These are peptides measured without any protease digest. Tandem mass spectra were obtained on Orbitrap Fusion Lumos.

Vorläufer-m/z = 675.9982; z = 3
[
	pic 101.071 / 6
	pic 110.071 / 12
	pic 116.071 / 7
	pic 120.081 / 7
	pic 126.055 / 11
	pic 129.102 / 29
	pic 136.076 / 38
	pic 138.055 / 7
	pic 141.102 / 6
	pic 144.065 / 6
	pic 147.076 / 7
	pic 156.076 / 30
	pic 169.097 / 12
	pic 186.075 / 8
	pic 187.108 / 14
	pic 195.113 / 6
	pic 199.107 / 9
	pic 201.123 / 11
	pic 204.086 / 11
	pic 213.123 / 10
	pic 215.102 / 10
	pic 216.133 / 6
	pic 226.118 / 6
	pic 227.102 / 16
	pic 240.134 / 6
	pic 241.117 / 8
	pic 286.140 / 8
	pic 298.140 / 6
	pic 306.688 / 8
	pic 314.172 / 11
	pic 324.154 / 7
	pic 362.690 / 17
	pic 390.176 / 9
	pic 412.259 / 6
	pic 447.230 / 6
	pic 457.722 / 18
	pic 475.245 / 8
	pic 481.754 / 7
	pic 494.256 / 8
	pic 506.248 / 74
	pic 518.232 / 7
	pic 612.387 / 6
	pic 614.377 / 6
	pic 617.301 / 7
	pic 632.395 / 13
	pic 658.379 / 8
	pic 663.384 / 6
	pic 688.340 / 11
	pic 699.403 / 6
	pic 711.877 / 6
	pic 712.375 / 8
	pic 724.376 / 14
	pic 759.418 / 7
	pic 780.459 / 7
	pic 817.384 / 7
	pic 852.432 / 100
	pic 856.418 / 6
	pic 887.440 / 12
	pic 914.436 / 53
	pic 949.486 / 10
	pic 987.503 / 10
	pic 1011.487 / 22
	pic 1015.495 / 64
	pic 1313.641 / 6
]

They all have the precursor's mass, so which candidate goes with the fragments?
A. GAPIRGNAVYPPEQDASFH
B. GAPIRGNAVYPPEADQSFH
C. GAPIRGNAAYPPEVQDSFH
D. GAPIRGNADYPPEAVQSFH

Option D, GAPIRGNADYPPEAVQSFH.

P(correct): 99%
Labelled peaks: 852.432 b9, 506.248 y9++, 1015.495 b10, 914.436 y8, 136.076 Imm-Y, 156.076 y1, 1011.487 y9, 457.722 y8++, 227.102 internal-PE, 169.097 internal-AP, 110.071 Imm-H, 688.340 y6, 987.503 a10, 390.176 y3, 199.107 internal-PE-CO, 617.301 y5, 324.154 internal-PPE, 120.081 Imm-F, 518.232 y4, 817.384 y7, 101.071 a2, 226.118 b3, 298.140 internal-PEA, 141.102 internal-AP-CO, 195.113 internal-PP